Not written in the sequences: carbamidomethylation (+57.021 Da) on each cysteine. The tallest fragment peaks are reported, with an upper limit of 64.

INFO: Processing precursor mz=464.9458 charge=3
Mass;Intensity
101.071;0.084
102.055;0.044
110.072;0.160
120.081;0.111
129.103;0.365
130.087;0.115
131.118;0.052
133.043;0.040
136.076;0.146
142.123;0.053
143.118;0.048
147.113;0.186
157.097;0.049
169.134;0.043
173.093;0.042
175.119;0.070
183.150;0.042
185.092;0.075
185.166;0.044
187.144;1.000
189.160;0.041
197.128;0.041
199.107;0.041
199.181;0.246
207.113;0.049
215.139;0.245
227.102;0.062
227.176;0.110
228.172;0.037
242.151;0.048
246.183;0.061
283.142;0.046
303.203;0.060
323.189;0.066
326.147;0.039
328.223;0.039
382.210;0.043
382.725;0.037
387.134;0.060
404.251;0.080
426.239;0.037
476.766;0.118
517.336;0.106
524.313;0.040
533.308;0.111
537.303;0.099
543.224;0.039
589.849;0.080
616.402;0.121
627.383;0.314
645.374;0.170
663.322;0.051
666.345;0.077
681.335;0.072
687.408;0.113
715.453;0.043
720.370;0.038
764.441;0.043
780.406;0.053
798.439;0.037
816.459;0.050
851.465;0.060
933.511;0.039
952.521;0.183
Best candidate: TIIITSHPGQVVK
Reliability: 99%
Theoretical neutral mass: 1391.8136 Da
Precursor error: +1.4 ppm
Cleavages seen: 8 of 12
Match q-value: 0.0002
Observed mass: 1391.816 Da
What each peak is: y(1)+ 147.11, y(2)+ 246.18, y(6)+ 627.38, y(7)+ 764.44, y(7)++ 382.73, y(8)++ 426.24, y(9)+ 952.52, y(9)++ 476.77, y(10)++ 533.31, y(11)++ 589.85, b(2)+ 215.14, b(3)+ 328.22, y(1)-H2O+ 129.10, y(1)-NH3+ 130.09, y(2)-H2O+ 228.17, b(2)-H2O+ 197.13, a(2)+ 187.14, internal II-CO 199.18, internal II 227.18, internal PGQ 283.14, internal TSH 326.15, internal PGQV 382.21, imm Q 101.07, imm H 110.07
Looks chimeric with: LSHANSAVVLSAVK/3 at m/z 465.94, with y(4)+ 404.25, y(5)+ 517.34, y(6)+ 616.40, b(7)+ 681.34, b(8)+ 780.41

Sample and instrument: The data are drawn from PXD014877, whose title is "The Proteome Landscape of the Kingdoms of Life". Experimental condition: organism: Gallus gallus; fraction: high-pH fraction 7. Proteins were cut into peptides with trypsin. Data were collected with HCD fragmentation on Q Exactive.